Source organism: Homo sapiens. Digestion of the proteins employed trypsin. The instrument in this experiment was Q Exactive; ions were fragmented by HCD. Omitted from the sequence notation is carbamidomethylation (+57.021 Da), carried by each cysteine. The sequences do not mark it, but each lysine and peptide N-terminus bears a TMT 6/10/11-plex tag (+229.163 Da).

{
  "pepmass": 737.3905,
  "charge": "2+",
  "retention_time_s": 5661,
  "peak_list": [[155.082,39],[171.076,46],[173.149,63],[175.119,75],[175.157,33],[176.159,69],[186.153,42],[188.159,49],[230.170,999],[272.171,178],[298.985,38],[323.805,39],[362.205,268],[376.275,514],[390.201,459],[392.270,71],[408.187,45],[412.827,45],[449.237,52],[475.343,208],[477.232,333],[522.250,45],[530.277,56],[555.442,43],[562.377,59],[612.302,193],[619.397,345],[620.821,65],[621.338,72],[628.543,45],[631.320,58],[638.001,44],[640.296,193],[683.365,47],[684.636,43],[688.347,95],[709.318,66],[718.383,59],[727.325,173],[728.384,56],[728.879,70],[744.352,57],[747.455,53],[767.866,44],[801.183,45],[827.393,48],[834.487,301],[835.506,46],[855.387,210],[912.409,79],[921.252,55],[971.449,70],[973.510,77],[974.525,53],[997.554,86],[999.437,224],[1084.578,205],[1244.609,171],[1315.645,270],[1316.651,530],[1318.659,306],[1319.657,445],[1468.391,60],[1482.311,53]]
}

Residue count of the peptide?
9 residues long.

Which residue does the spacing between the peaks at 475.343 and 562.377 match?
The peaks are 87.034 apart, matching serine (S) with residue mass 87.032.

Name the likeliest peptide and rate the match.
CSYSQGSVK 0.99

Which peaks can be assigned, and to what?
{"376.275": "y1 +K", "475.343": "y2 +V", "562.377": "y3 +S", "619.397": "y4 +G", "747.455": "y5 +Q", "834.487": "y6 +S", "997.554": "y7 +Y", "1084.578": "y8 +S", "390.201": "b1 +C", "477.232": "b2 +S", "640.296": "b3 +Y", "727.325": "b4 +S", "855.387": "b5 +Q", "912.409": "b6 +G", "999.437": "b7 +S", "709.318": "b4-18", "362.205": "a1", "449.237": "a2", "612.302": "a3", "827.393": "a5", "971.449": "a7", "728.384": "p-18^2+", "728.879": "p-17^2+", "230.170": "intact tag"}